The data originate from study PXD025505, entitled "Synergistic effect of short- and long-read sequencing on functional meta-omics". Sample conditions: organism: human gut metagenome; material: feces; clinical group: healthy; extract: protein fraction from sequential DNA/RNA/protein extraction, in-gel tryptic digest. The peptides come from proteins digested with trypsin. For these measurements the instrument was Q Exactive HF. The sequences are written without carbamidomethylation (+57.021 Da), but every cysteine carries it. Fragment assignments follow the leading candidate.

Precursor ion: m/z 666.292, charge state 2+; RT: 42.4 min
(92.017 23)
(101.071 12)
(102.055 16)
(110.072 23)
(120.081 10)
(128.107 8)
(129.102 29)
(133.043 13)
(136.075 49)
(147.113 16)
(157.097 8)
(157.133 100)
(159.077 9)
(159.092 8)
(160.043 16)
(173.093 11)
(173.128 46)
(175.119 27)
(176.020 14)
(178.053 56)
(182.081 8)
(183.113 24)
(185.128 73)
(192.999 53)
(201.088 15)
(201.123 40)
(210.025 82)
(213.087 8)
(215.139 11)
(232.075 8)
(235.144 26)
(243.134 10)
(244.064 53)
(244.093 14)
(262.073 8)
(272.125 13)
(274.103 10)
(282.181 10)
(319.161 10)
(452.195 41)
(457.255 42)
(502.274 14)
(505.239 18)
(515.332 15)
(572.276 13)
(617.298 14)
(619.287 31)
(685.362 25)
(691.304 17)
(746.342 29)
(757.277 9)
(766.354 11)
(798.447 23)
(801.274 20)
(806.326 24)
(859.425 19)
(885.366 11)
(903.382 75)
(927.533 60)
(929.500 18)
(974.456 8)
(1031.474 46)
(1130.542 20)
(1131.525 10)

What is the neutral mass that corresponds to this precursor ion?
Using (m/z − 1.00728) × 2, the mass is 1330.569 Da.

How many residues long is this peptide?
Length: 12 residues.

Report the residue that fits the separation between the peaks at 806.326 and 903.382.
The difference is 97.056, which corresponds to proline (P), residue mass 97.053.

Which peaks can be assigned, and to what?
{"y1": 147.113, "y3": 319.161, "y4": 505.239, "y6": 691.304, "y7": 806.326, "y8": 903.382, "y8^2+": 452.195, "b2": 185.128, "y1-H2O": 129.102, "y8-H2O": 885.366, "a2": 157.133, "imm(E)": 102.055, "imm(W)": 159.092}

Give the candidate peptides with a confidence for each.
* ALEDPN[+0.9840]GEWGDK (confidence 99%)